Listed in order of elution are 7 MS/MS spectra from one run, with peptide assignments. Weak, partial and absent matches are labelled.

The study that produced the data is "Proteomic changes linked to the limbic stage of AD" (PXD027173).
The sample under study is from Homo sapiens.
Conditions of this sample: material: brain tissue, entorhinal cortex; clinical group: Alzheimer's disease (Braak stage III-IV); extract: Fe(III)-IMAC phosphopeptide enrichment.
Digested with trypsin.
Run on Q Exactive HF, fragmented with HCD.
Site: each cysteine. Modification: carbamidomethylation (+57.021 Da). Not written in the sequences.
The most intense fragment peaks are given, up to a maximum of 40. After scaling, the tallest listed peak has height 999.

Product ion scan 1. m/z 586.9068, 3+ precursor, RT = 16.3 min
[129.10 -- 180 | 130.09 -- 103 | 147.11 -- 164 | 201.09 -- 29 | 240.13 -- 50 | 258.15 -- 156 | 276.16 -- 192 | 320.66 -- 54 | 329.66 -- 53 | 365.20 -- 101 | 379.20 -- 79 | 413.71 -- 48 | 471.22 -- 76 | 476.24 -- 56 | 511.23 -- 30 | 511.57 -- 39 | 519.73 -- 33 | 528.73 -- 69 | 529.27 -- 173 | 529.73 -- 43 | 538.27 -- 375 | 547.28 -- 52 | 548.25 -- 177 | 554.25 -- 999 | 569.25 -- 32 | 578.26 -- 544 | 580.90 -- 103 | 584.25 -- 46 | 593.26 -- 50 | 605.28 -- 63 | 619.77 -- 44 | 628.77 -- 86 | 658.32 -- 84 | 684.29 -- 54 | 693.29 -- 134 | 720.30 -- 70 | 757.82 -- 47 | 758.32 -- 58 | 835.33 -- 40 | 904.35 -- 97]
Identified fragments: 147.11 = y(1); 276.16 = y(2); 476.24 = y(4); 605.28 = y(5); 720.30 = y(6); 835.33 = y(7); 529.27 = b(4); 658.32 = b(5); 329.66 = b(5)(2+); 379.20 = b(6)(2+); 129.10 = y(1)-H2O; 130.09 = y(1)-NH3; 258.15 = y(2)-H2O; 904.35 = y(8)-H3PO4; 320.66 = b(5)-H2O(2+); 413.71 = b(7)-H3PO4(2+); 471.22 = b(8)-H3PO4(2+); 528.73 = b(9)-H3PO4(2+); 593.26 = b(10)-H3PO4(2+); 628.77 = b(11)-H3PO4(2+); 693.29 = b(12)-H3PO4(2+); 757.82 = b(13)-H3PO4(2+); 554.25 = p-H3PO4(3+); 580.90 = p-H2O(3+); 201.09 = EA internal; 758.32 = b(13)-H3PO4(2+) isotope
Candidates: {"ERDKEVS(ph)DDEAEEK": "99%"}
Error: -0.4 ppm
Organism: Homo sapiens

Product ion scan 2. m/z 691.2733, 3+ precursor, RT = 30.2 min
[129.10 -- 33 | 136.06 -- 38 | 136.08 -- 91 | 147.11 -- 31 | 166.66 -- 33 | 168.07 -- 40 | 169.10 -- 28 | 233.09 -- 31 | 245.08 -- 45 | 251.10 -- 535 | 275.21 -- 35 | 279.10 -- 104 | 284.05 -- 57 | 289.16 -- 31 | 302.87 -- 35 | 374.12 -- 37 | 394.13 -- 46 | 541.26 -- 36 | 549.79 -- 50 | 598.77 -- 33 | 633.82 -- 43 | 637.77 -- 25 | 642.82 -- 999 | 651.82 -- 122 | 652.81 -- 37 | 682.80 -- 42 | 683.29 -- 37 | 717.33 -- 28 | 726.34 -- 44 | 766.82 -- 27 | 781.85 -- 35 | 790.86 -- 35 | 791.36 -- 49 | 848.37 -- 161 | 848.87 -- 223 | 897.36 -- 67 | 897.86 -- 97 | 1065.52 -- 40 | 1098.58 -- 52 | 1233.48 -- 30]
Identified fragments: 147.11 = y(1); 275.21 = y(2); 897.36 = y(14)(2+); 279.10 = b(2); 394.13 = b(3); 129.10 = y(1)-H2O; 1065.52 = y(9)-H3PO4; 637.77 = y(10)-NH3(2+); 726.34 = y(12)-H3PO4(2+); 790.86 = y(13)-H3PO4(2+); 848.37 = y(14)-H3PO4(2+); 251.10 = a(2); 374.12 = DEE internal; 136.08 = imm(Y); 791.36 = y(13)-H3PO4(2+) isotope; 848.87 = y(14)-H3PO4(2+) isotope; 897.86 = y(14)(2+) isotope
Candidates: {"DYDEEEQGYDS(ph)EKEKK": "90%"}
Error: +1.8 ppm
Organism: Homo sapiens

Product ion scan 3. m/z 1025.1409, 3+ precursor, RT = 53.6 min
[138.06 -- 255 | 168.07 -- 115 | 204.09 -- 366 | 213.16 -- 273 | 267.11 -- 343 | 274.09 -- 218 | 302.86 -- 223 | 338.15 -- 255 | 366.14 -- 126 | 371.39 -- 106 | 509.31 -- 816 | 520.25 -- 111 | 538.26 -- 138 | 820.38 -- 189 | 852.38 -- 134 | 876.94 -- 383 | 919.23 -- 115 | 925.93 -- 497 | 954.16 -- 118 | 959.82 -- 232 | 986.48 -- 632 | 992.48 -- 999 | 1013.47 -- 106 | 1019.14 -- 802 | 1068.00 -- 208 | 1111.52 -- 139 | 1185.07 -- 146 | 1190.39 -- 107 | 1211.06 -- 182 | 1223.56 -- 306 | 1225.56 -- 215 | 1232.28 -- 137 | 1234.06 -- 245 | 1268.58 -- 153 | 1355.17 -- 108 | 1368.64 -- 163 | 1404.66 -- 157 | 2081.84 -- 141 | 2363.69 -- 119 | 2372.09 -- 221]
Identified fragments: 509.31 = y(5); 820.38 = y(15)(2+); 925.93 = y(17)(2+); 1068.00 = y(21)(2+); 1111.52 = y(22)(2+); 1211.06 = y(24)(2+); 1268.58 = y(25)(2+); 1368.64 = y(27)(2+); 267.11 = b(2); 338.15 = b(3); 538.26 = b(5); 852.38 = b(8); 1223.56 = b(13); 876.94 = y(17)-H3PO4(2+); 1355.17 = y(28)-H3PO4(2+); 204.09 = b(4)-H2O(2+); 520.25 = b(5)-H2O; 1234.06 = b(25)-H3PO4(2+); 992.48 = p-H3PO4(3+); 1019.14 = p-H2O(3+)
Candidates: {"EHASIDAQSGAGVPNPSTSAS(ph)PKKS(ph)PPPAK": "45%", "EHASIDAQSGAGVPNPSTS(ph)ASPKKS(ph)PPPAK": "10%", "EHASIDAQSGAGVPNPS(ph)TSASPKKS(ph)PPPAK": "10%", "EHASIDAQSGAGVPNPSTS(ph)AS(ph)PKKSPPPAK": "5%"}

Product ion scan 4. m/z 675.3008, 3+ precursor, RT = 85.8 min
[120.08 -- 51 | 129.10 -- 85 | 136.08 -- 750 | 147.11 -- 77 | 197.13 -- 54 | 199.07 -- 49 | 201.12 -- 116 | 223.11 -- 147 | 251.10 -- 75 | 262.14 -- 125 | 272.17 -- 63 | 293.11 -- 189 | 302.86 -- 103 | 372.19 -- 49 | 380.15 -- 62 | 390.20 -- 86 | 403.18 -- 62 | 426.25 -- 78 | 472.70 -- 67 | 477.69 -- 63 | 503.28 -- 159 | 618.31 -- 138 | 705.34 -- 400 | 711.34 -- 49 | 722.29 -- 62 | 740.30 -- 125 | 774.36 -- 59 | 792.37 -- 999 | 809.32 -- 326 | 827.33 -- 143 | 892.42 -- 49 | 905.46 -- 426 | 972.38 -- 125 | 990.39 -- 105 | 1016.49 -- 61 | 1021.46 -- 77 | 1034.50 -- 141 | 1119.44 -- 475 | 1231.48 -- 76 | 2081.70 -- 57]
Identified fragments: 147.11 = y(1); 262.14 = y(2); 390.20 = y(3); 503.28 = y(4); 618.31 = y(5); 705.34 = y(6); 792.37 = y(7); 905.46 = y(8); 1034.50 = y(9); 740.30 = b(6); 827.33 = b(7); 990.39 = b(8); 1119.44 = b(9); 129.10 = y(1)-H2O; 372.19 = y(3)-H2O; 774.36 = y(7)-H2O; 1016.49 = y(9)-H2O; 426.25 = b(4)-H3PO4; 722.29 = b(6)-H2O; 809.32 = b(7)-H2O; 892.42 = b(8)-H3PO4; 972.38 = b(8)-H2O; 1021.46 = b(9)-H3PO4; 201.12 = LS internal; 223.11 = SY-CO internal; 251.10 = SY internal; 293.11 = YE internal; 380.15 = ESY internal; 403.18 = LSSD internal; 136.08 = imm(Y)
Candidates: {"SRS(ph)LSESYELSSDLQDK": "65%", "S(ph)RSLSESYELSSDLQDK": "25%", "SRSLS(ph)ESYELSSDLQDK": "10%"}
Organism: Homo sapiens

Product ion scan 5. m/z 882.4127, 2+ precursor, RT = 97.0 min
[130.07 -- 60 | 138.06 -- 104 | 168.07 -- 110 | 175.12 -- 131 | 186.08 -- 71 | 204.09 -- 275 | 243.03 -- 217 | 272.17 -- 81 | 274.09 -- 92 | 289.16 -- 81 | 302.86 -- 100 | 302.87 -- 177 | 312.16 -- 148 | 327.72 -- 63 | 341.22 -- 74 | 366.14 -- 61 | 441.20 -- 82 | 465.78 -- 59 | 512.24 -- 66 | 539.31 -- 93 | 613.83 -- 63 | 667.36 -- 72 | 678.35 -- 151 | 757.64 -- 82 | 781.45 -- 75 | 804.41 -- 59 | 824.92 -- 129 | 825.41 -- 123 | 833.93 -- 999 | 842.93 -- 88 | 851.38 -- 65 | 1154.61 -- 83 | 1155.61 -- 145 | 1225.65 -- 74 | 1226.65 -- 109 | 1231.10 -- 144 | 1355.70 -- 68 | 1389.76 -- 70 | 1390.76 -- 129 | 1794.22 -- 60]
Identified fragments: 175.12 = y(1); 289.16 = y(2); 539.31 = y(4); 667.36 = y(5); 1154.61 = y(9); 1225.65 = y(10); 312.16 = b(3)-H3PO4; 441.20 = b(4)-H3PO4; 512.24 = b(5)-H3PO4; 1226.65 = y(10) isotope
Candidates: {"S(ph)IEEACLTLQHLNR": "99%"}
Error: +2.0 ppm
Organism: Homo sapiens

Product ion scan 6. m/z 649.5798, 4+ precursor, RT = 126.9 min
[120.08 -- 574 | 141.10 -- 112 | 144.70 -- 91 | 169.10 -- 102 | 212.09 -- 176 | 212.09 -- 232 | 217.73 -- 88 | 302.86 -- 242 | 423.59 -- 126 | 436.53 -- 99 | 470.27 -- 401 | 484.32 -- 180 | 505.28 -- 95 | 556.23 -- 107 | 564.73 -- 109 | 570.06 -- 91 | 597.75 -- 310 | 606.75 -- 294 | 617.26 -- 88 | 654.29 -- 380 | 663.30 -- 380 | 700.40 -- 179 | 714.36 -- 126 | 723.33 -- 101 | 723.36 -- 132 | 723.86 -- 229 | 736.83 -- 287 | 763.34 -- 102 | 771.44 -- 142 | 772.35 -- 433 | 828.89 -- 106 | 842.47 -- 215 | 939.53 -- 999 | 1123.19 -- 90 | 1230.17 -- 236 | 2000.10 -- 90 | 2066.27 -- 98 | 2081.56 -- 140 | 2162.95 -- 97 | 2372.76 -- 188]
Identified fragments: 484.32 = y(4); 700.40 = y(6); 771.44 = y(7); 842.47 = y(8); 939.53 = y(9); 470.27 = y(9)(2+); 556.23 = b(10)(2+); 606.75 = b(11)(2+); 663.30 = b(12)(2+); 736.83 = b(13)(2+); 772.35 = b(14)(2+); 828.89 = b(15)(2+); 597.75 = b(11)-H2O(2+); 654.29 = b(12)-H2O(2+); 723.36 = b(14)-H3PO4(2+); 763.34 = b(14)-H2O(2+); 141.10 = PA-CO internal; 169.10 = PA internal; 120.08 = imm(F); 723.86 = b(14)-H3PO4(2+) isotope
Candidates: {"RRGSSGS(ph)VDETLFALPAASEPVIR": "35%", "RRGS(ph)SGSVDETLFALPAASEPVIR": "30%", "RRGSS(ph)GSVDETLFALPAASEPVIR": "25%"}
Organism: Homo sapiens

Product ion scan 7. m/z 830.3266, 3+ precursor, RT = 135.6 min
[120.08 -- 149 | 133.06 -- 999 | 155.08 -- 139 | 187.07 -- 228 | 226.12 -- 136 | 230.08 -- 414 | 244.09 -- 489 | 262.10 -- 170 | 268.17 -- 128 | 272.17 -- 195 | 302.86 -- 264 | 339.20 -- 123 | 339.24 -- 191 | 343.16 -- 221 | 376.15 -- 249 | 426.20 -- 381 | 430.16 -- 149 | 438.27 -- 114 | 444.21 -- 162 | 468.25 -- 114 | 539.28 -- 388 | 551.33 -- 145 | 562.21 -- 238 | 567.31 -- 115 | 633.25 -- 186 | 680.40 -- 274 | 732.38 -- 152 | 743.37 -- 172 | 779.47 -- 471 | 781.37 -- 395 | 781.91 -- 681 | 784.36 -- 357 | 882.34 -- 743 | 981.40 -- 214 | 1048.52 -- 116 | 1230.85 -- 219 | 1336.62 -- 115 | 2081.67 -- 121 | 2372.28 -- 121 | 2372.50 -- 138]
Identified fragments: 133.06 = y(1); 262.10 = y(2); 376.15 = y(4); 562.21 = y(6); 633.25 = y(7); 230.08 = b(2); 343.16 = b(3); 444.21 = b(4); 743.37 = b(6); 244.09 = y(2)-H2O; 426.20 = b(4)-H2O; 539.28 = b(5)-H2O; 430.16 = QGDE internal
Candidates: {"DNLTLWTS(ph)DTQGDEAEAGEGGEN": "40%", "DNLTLWTSDT(ph)QGDEAEAGEGGEN": "30%", "DNLTLWT(ph)SDTQGDEAEAGEGGEN": "20%"}
Organism: Homo sapiens